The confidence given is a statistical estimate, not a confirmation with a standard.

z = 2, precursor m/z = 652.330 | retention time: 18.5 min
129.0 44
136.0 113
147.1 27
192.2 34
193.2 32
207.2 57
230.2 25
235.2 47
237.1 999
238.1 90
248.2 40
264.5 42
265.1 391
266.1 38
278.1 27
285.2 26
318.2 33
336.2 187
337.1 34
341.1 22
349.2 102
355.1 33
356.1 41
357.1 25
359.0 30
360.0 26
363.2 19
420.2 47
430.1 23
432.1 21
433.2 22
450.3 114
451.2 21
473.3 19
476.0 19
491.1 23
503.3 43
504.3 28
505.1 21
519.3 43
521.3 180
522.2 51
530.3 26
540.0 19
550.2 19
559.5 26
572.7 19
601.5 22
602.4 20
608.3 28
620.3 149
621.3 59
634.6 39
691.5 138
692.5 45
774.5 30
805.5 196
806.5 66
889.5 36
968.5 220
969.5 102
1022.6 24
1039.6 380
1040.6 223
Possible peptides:
1. TYAYNAVATTTK - high
Calculated monoisotopic mass: 1302.6456 Da; Taxon: Ruminiclostridium cellulolyticum
Explained peaks: 237.1 = a2+ | 265.1 = b2+ | 1039.6 = y10+ | 1040.6 = y10+ iso1 | 968.5 = y9+ | 805.5 = y8+ | 336.2 = b3+ | 521.3 = y5+ | 620.3 = y6+ | 691.5 = y7+ | 450.3 = y4+ | 136.0 = imm(Y) | 349.2 = y3+ | 969.5 = y9+ iso1 | 806.5 = y8+ iso1 | 621.3 = y6+ iso1 | 522.2 = y5+ iso1 | 692.5 = y7+ iso1 | 503.3 = y5-H2O+ | 248.2 = y2+ | 318.2 = b3-H2O+ | 147.1 = y1+ | 230.2 = y2-H2O+ | 1022.6 = y10-NH3+ | 433.2 = y4-NH3+ | 451.2 = y4+ iso1

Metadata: Sample conditions: organism: Ruminiclostridium cellulolyticum + Desulfovibrio vulgaris + Methanospirillum hungatei + Methanosaeta concilii; strain: H10 + Hildenborough + JF-1 + GP6; material: cells (quad-culture cell pellet); medium: modified VM medium with 10 g/L cellulose. The proteins were cleaved with trypsin. MS/MS on LTQ Orbitrap Elite, fragmentation by HCD. MS2 resolution: low (0.5 m/z tolerance).